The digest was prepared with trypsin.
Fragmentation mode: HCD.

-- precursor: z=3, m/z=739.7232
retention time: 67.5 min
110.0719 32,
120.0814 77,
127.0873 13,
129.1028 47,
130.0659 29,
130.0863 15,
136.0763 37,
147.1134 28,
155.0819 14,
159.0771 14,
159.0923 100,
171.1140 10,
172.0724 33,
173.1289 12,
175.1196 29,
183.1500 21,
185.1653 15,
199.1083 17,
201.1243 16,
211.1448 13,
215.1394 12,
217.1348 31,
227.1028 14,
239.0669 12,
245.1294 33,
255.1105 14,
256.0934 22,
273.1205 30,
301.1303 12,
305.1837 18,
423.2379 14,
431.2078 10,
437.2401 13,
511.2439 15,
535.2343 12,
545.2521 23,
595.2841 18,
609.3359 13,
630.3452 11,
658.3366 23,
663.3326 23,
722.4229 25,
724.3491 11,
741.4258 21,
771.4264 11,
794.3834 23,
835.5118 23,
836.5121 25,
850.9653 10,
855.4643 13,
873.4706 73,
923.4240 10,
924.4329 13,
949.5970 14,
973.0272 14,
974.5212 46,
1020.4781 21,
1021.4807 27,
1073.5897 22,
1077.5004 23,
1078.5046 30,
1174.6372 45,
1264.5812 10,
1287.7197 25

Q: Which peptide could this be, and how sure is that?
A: NGTPFWNLLTVTPIKDDTGK
Est. probability: 0.99

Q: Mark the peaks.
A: 159.09 immonium W; 120.08 immonium F; 873.47 y8; 129.10 y1-H2O; 974.52 y9; 1174.64 y11; 245.13 PF internal; 172.07 b2; 217.13 PF-CO internal; 273.12 b3; 147.11 y1; 1287.72 y12; 658.34 PFWNL internal; 545.25 PFWN internal; 663.33 y6; 1073.59 y10; 256.09 b3-NH3; 183.15 PI-CO internal; 305.18 y3; 199.11 TP internal; 201.12 TV internal; 130.09 y1-NH3; 973.03 y17^2+; 255.11 b3-H2O; 159.08 GT internal; 855.46 y8-H2O; 211.14 PI internal; 437.24 y8^2+; 301.13 WN internal; 173.13 TV-CO internal; 215.14 LT internal; 535.23 y5; 771.43 PFWNLL internal; 850.97 y15^2+; 431.21 PFW internal; 171.11 TP-CO internal

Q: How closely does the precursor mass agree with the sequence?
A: The m/z calculates to 739.7232, so the error is 0.0 ppm.